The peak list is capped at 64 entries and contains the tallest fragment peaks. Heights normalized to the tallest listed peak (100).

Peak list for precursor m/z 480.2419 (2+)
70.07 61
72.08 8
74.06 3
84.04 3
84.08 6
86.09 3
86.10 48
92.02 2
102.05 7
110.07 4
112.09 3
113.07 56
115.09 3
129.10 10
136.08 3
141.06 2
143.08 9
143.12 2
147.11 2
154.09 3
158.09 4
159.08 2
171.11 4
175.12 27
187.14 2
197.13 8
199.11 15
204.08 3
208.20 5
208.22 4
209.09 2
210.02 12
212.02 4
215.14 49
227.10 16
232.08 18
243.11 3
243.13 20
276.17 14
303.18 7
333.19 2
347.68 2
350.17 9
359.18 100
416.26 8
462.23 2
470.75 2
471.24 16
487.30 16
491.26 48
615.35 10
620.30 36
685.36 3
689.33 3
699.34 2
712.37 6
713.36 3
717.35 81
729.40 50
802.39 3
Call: LEPEGTGTR (0.99)
Modifications: none
Theoretical neutral mass: 958.4720 Da
Intensity explained: 66%
From protein: Activator of Hsp90 ATPase homologue 1/2-like C-terminal domain-containing protein (RAM_23820, A0A9R0U9X2)
Taxon: Amycolatopsis mediterranei
Measured neutral mass: 958.469 Da
Order not fixed by the main ion series: L1-E2, G5-T6
Fragment ions:
* 175.12 = y1
* 276.17 = y2
* 333.19 = y3
* 491.26 = y5
* 620.30 = y6
* 717.35 = y7
* 359.18 = y7++
* 243.13 = b2
* 158.09 = y1-NH3
* 699.34 = y7-H2O
* 350.17 = y7-H2O++
* 215.14 = a2
* 471.24 = precursor-H2O++
* 141.06 = internal-GT-H2O
* 159.08 = internal-GT
* 199.11 = internal-EP-CO
* 209.09 = internal-EP-H2O
* 227.10 = internal-EP
* 70.07 = P immonium
* 74.06 = T immonium
* 84.04 = E-H2O immonium
* 86.10 = L/I immonium
* 102.05 = E immonium
* 112.09 = R-NH3 immonium

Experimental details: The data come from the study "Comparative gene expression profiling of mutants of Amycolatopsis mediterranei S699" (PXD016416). Source organism: Amycolatopsis mediterranei S699. Recorded for this sample: material: cells. For digestion, trypsin was used. The instrument used was Q Exactive.